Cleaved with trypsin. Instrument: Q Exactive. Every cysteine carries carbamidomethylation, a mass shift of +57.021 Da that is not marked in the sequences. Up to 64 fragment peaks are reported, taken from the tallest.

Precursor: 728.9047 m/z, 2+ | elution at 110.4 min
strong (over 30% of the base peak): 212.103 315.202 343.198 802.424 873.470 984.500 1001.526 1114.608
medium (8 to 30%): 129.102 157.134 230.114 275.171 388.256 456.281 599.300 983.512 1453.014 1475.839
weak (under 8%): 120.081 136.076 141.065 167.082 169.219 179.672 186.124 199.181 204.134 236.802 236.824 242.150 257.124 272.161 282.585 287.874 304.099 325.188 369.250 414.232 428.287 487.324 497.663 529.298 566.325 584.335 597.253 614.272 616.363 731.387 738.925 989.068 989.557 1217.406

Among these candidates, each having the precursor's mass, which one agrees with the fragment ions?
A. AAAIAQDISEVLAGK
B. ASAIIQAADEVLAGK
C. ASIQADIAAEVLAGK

B
Number of matched b and y ions: 5 for A, 14 for B and 7 for C.

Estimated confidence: 0.99
Ion assignments: {"204.134": "y2", "275.171": "y3", "388.256": "y4", "487.324": "y5", "616.363": "y6", "731.387": "y7", "802.424": "y8", "873.470": "y9", "1001.526": "y10", "1114.608": "y11", "230.114": "b3", "343.198": "b4", "456.281": "b5", "584.335": "b6", "129.102": "y1-H2O", "186.124": "y2-H2O", "983.512": "y10-H2O", "984.500": "y10-NH3", "141.065": "b2-H2O", "212.103": "b3-H2O", "325.188": "b4-H2O", "566.325": "b6-H2O", "315.202": "a4", "428.287": "a5", "242.150": "int(IQ)", "272.161": "int(SAI)"}